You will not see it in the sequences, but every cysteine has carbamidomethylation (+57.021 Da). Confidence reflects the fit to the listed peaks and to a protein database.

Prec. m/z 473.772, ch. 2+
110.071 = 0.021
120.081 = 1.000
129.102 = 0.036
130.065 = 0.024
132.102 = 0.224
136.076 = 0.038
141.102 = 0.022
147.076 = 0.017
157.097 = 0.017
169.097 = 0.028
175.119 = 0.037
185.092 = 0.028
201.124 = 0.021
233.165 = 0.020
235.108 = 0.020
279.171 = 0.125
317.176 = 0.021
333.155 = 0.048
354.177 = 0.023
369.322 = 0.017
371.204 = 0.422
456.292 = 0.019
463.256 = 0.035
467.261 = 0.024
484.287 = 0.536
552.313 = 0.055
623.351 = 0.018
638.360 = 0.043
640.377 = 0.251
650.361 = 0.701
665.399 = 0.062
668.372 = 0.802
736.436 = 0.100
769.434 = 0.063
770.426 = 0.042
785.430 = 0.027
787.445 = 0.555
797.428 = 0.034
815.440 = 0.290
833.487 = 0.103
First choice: RVDIPSFL (0.95)
PTMs: none | Formula: C44H71N11O12 | Monoisotopic mass: 945.5284 Da | Cleavages seen: 4 of 7 | Measured neutral mass: 945.529 Da | Stretches of unproven order: R1-D3, P5-S6
Marked peaks: {"immonium F": 120.081, "y(1)": 132.102, "int PS-CO": 157.097, "int PS": 185.092, "int SF": 235.108, "y(2)": 279.171, "b(3)-NH3": 354.177, "b(3)": 371.204, "a(4)": 456.292, "y(4)": 463.256, "b(4)-NH3": 467.261, "b(4)": 484.287, "a(6)": 640.377, "b(6)-H2O": 650.361, "b(6)": 668.372, "a(7)": 787.445, "b(7)-H2O": 797.428, "b(7)": 815.440}

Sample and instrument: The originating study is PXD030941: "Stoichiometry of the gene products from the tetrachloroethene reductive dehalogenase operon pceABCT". enzyme=trypsin. For these measurements the instrument was Orbitrap Exploris 480.